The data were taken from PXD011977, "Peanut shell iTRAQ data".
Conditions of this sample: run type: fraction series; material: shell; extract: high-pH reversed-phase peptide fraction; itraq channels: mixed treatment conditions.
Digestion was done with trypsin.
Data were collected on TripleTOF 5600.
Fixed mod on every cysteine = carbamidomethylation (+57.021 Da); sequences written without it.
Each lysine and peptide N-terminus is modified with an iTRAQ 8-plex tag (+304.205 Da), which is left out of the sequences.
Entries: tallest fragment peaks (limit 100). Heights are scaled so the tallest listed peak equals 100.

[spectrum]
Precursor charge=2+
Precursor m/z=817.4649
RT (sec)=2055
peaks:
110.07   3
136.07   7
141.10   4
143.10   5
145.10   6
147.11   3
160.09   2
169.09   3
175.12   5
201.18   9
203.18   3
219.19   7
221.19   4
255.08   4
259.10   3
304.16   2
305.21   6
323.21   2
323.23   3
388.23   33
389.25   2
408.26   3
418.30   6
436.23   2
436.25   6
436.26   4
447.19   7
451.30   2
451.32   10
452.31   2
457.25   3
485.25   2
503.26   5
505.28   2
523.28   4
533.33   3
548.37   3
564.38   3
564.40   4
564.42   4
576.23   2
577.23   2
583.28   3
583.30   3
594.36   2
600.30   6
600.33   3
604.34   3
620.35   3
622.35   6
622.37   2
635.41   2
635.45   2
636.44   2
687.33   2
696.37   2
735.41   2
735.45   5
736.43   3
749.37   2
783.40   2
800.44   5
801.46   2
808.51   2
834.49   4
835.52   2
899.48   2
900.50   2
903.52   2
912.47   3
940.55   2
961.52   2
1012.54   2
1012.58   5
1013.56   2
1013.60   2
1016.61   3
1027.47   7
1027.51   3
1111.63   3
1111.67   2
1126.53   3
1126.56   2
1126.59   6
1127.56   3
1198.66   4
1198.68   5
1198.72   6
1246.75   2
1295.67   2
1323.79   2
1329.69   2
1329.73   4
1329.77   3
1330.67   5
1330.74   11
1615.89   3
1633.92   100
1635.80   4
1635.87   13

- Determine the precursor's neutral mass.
  Using (m/z − 1.00728) × 2, the mass is 1632.915 Da.

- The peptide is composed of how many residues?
  The peptide has 13 residues.

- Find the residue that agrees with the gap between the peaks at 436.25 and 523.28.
  The spacing comes out at 87.03. That corresponds to serine (S), residue mass 87.03.

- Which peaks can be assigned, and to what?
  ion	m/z
y1 +R	175.12
y4 +GGV	388.23
y5 +N[Deamidated]	503.26
y6 +P	600.30
y8 +SL	800.44
y9 +V	899.48
y10 +L	1012.58
y11 +V	1111.63
y12 +S	1198.68
b1 +M	436.25
b2 +S	523.28
b3 +V	622.35
b4 +L	735.45
b5 +V	834.49
y6-NH3	583.28
y7-NH3	696.37
y8-NH3	783.40
b2-H2O	505.28
b3-H2O	604.34
b6-H2O	903.52
b7-H2O	1016.61
a1	408.26
a3	594.36
prec	1633.92
intact tag	305.21

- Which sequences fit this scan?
  MSVLVSLPN[Deamidated]GGVR
Conf.: very strong

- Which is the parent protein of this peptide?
  Calcium-transporting ATPase (Ahy_A03g015502, A0A445E0J4), residues 566 to 578; the same sequence is also encoded elsewhere (other genes: 1).

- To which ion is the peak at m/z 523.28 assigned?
  Ion: b2. m/z: 523.28. Corresponds to the first 2 residues (MS), charge 1+.